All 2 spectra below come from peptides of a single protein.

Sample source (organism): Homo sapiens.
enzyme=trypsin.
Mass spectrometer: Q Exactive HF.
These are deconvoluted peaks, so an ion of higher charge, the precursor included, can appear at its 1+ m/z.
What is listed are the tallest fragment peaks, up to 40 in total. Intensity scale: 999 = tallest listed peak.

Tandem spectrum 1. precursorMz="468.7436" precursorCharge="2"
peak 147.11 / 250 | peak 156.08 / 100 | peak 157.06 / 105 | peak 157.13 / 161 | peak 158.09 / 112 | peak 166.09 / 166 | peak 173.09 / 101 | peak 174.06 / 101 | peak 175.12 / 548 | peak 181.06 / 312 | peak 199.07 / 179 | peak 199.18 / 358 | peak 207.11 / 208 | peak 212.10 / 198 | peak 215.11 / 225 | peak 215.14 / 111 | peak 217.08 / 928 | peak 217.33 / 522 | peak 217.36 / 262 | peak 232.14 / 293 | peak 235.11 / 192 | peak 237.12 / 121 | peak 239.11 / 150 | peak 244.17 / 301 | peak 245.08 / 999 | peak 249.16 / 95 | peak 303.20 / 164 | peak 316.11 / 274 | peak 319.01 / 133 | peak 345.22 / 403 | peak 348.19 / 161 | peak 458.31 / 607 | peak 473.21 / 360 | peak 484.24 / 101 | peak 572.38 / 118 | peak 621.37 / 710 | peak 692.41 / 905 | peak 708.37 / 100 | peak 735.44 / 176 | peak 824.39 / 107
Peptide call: DEAYLIGR, high
Marked peaks:
158.09 → y1-NH3
175.12 → y1
207.11 → internal-AY-CO
215.11 → y2-NH3
217.08 → a2
232.14 → y2
235.11 → internal-AY
245.08 → b2
316.11 → b3
345.22 → y3
348.19 → internal-AYL
458.31 → y4
621.37 → y5
692.41 → y6

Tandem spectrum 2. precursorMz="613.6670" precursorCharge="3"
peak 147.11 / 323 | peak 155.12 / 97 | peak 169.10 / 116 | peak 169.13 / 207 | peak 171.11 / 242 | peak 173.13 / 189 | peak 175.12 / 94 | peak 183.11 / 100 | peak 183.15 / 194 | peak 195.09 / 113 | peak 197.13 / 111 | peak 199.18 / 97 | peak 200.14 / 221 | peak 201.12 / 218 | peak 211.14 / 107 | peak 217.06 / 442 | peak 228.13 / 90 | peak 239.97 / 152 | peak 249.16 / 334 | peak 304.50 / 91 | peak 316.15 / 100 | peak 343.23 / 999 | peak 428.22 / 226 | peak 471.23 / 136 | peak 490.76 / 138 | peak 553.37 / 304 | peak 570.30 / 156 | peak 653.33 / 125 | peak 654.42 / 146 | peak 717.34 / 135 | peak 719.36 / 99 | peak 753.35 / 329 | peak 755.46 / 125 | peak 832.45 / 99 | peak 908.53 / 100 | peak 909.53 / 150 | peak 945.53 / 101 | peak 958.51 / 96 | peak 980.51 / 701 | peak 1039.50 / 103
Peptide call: YLGHVM[Oxidation]VNGPTTPIPVK, high
Marked peaks:
147.11 → y1
249.16 → a2
343.23 → y3
471.23 → b4
553.37 → y5
570.30 → b5
654.42 → y6
717.34 → b6
755.46 → y7
909.53 → y9

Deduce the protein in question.
Pyruvate carboxylase, mitochondrial (PC, P11498).

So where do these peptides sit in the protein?
DEAYLIGR (81-88), YLGHVMVNGPTTPIPVK (503-519).

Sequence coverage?
They cover 2% of the protein, 25 of its 1178 residues.